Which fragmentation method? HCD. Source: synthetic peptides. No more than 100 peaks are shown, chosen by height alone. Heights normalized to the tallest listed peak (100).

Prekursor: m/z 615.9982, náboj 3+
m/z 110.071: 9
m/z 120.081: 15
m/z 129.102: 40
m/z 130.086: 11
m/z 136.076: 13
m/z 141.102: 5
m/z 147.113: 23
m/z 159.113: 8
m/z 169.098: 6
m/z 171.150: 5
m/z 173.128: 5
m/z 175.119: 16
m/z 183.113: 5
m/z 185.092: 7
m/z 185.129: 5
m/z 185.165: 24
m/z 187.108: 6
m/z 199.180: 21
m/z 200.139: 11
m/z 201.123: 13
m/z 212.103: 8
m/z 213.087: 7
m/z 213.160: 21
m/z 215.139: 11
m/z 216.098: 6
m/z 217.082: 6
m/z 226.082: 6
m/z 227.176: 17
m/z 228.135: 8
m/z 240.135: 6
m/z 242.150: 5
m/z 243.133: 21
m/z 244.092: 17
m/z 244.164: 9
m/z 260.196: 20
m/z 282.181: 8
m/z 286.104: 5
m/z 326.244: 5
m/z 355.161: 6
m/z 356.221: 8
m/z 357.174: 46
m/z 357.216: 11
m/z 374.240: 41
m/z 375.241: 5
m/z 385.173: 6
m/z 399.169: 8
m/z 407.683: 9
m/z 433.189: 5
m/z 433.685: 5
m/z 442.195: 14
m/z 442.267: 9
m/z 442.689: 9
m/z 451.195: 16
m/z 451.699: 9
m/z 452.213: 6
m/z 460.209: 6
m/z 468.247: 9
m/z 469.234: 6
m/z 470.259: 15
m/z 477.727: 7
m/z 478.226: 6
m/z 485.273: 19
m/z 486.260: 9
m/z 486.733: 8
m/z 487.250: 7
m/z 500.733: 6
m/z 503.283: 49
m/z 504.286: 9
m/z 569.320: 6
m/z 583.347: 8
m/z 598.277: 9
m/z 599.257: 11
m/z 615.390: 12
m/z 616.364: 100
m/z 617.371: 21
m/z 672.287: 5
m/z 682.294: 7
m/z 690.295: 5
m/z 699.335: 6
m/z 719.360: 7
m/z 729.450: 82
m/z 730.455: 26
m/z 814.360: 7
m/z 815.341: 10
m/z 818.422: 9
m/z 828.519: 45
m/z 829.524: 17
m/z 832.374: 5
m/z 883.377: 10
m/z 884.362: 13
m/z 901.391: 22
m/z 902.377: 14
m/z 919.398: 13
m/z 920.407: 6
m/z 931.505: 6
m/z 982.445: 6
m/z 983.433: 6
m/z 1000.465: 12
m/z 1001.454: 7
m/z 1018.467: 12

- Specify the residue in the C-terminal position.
  Lysine, written K.

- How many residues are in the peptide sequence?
  16 amino acid residues.

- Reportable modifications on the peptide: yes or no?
  None.

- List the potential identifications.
  QTKEETDSVVLIENLK, 0.99

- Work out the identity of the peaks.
  - y1, 147.11
- y2, 260.20
- y3, 374.24
- y4, 503.28
- y6, 729.45
- y7, 828.52
- b4, 487.25
- b7, 832.37
- b8, 919.40
- b8^2, 460.21
- b9, 1018.47
- y1-H2O, 129.10
- y1-NH3, 130.09
- y3-NH3, 357.22
- y4-H2O, 485.27
- y4-NH3, 486.26
- y6-H2O^2, 356.22
- b2-H2O, 212.10
- b2-NH3, 213.09
- b5-H2O, 598.28
- b6-H2O, 699.34
- b7-H2O, 814.36
- b7-NH3, 815.34
- b7-H2O^2, 407.68
- b8-H2O, 901.39
- b8-NH3, 902.38
- b8-H2O^2, 451.20
- b9-H2O, 1000.47
- b9-H2O^2, 500.73
- int(SV-CO), 159.11
- int(SV-H2O), 169.10
- int(VL-CO), 185.17
- int(SV), 187.11
- int(LI-CO), 199.18
- int(NL-CO), 200.14
- int(VL), 213.16
- int(IE-CO), 215.14
- int(EN-CO), 216.10
- int(TD), 217.08
- int(EN-H2O), 226.08
- int(LI), 227.18
- int(NL), 228.14
- int(IE), 243.13
- int(EN), 244.09
- int(VLI), 326.24
- int(IEN), 357.17
- int(LIEN), 470.26
- y3 M+1, 375.24
- b8-H2O^2 M+1, 451.70
- y4 M+1, 504.29
- y6 M+1, 730.46
- y7 M+1, 829.52
- b8 M+1, 920.41